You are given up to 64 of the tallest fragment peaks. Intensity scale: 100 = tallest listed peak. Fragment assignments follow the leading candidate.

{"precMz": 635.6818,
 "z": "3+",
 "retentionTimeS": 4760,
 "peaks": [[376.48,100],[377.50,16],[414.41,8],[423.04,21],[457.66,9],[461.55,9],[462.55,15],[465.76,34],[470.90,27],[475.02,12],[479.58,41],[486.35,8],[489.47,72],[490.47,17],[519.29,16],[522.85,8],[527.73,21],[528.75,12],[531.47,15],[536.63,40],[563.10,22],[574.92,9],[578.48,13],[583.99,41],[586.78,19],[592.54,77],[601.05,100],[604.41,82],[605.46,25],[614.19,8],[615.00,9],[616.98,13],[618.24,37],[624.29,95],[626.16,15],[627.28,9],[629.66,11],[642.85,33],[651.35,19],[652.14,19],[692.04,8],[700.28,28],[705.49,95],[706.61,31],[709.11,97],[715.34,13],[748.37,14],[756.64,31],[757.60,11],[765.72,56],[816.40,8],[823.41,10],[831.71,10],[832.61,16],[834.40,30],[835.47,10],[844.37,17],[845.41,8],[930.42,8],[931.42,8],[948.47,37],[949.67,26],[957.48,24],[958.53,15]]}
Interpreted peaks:
y1 376.48
y2 489.47
y3 604.41
y4 705.49
y5 834.40
y6 948.47
y6 2+ 475.02
y7 2+ 531.47
b4 715.34
b5 844.37
b5 2+ 423.04
b6 957.48
b6 2+ 479.58
b7 2+ 536.63
b8 2+ 601.05
b9 2+ 651.35
b10 2+ 709.11
b11 2+ 765.72
y1 13C 377.50
y2 13C 490.47
y3 13C 605.46
y4 13C 706.61
y5 13C 835.47
b5 13C 845.41
y6 13C 949.67
b6 13C 958.53
Proposed peptide: NQK[TMT6plex]DEINETDLK[TMT6plex] (99%)
Mods: a TMT 6/10/11-plex tag on K3 and a TMT 6/10/11-plex tag on K12
Molecular formula: C75[13C]8H139N19[15N]2O29
Precursor error: -1.1 ppm
Backbone bonds with an ion: 8 of 11
From protein: Amino acid transporter heavy chain SLC3A2 (Slc3a2, P10852)
Position in protein: 160-171
Protein's organism: Mus musculus
Precursor neutral mass: 1904.024 Da
Stretches of unproven order: N1-D4

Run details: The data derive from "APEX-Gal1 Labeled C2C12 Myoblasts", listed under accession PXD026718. The sample was obtained from Mus musculus. Sample details: strain: C2C12; material: myoblast cells; treatment: APEX-galectin-1 proximity labeling; extract: streptavidin enrichment of biotinylated proteins. The protease used was trypsin. Fragmentation: CID; instrument: Orbitrap Fusion. Fragment tolerance: 0.5 m/z.